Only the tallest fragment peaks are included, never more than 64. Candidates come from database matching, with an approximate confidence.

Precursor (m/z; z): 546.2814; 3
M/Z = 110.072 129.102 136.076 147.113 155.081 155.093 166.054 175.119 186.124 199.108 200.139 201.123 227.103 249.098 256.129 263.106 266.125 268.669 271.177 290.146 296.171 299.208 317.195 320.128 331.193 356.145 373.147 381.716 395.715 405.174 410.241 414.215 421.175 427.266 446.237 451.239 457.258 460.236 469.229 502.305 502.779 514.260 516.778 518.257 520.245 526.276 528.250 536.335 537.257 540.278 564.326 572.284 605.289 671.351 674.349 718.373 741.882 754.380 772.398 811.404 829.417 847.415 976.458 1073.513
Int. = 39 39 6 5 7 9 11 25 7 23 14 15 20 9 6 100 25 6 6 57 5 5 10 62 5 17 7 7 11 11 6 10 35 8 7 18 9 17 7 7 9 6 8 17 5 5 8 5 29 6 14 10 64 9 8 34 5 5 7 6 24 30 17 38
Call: HQGKIPEELSLDDR (99%)
Modified residues: none; Precursor error: +0.4 ppm; Share of listed intensity explained: 56%; Bond coverage: 11 of 13; Observed mass: 1635.822 Da; Order not fixed by the main ion series: H1-Q2, G3-K4
Annotated peaks:
y(5)	605.289
y(2)	290.146
H immonium	110.072
y(9)	1073.513
y(6)	718.373
y(7)	847.415
y(9)++	537.257
b(2)	266.125
y(1)	175.119
PE-CO internal	199.108
PE internal	227.103
b(4)	451.239
y(4)	518.257
y(8)	976.458
PEE internal	356.145
b(8)++	460.236
LS internal	201.123
b(5)	564.326
b(7)++	395.715
y(3)	405.174
b(2)-NH3	249.098
b(12)++	674.349
b(9)++	516.778
QGKI internal	427.266
y(9)-H2O++	528.250
IPEE internal	469.229
GK internal	186.124
precursor-H2O+++	540.278
GKI internal	299.208
b(6)++	331.193
y(13)-NH3++	741.882

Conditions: Experimental condition: run type: standard. Fragmentation type: HCD. Sample: chemically synthesised peptides.